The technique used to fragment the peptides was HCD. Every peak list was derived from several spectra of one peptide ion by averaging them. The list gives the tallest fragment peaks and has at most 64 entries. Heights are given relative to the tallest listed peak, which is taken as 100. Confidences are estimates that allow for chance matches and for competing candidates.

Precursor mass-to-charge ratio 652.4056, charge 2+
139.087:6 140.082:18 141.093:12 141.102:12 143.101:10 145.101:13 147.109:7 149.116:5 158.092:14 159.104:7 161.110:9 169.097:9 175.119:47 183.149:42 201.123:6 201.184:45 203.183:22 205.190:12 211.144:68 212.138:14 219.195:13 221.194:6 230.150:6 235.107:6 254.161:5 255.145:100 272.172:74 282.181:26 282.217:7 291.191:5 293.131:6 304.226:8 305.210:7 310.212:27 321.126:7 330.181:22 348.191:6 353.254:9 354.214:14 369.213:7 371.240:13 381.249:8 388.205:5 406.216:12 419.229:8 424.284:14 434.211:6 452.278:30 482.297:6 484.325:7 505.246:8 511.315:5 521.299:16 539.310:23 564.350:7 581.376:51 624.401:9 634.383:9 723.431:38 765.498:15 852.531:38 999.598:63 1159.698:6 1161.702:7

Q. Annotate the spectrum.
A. 175.119 = y1 +R, 272.172 = y2 +P, 371.240 = y3 +V, 484.325 = y4 +L, 581.376 = y5 +P, 291.191 = y5++, 765.498 = y7 +LA, 852.531 = y8 +S, 452.278 = b1 +(itraq8)-F, 539.310 = b2 +S, 723.431 = b4 +LA, 158.092 = y1-NH3, 254.161 = y2-H2O, 255.145 = y2-NH3, 354.214 = y3-NH3, 564.350 = y5-NH3, 521.299 = b2-H2O, 634.383 = b3-H2O, 424.284 = a1, 511.315 = a2, 624.401 = a3, 141.102 = int(AP-CO), 169.097 = int(AP), 183.149 = int(PL-CO), 201.123 = int(SL), 211.144 = int(PL), 282.181 = int(LAP), 310.212 = int(PLV), 369.213 = int(SLAP), 381.249 = int(APLV), 305.210 = tag ion

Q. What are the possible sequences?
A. (itraq8)-FSLAPLVPR
ID confidence: confident
Alternative assignments: none in contention